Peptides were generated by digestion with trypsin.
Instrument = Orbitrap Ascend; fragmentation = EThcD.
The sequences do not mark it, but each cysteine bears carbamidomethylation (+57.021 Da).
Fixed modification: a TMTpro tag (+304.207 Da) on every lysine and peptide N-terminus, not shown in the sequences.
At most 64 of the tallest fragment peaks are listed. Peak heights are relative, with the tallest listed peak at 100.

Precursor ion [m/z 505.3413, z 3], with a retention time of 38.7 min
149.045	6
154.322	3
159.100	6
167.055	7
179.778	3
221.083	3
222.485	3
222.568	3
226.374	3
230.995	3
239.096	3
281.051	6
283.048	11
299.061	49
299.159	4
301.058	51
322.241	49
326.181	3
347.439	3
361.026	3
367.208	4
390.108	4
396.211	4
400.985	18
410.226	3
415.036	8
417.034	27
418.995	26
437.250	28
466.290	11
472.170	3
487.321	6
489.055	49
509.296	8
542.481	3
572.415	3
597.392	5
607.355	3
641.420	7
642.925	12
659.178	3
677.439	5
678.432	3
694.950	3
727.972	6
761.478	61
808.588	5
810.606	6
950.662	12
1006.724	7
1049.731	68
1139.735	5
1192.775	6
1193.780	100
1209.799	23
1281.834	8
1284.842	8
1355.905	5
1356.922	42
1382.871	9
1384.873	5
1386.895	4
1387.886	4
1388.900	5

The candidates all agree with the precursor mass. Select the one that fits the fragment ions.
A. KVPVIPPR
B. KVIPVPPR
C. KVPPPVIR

The answer is KVPVIPPR, option A.

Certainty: highly likely, 95%
Matched peaks: 678.432 y6, 159.100 z1, 466.290 z4, 761.478 z7, 950.662 c3, 1049.731 c4, 1356.922 c7, 1355.905 c7-H, 808.588 a2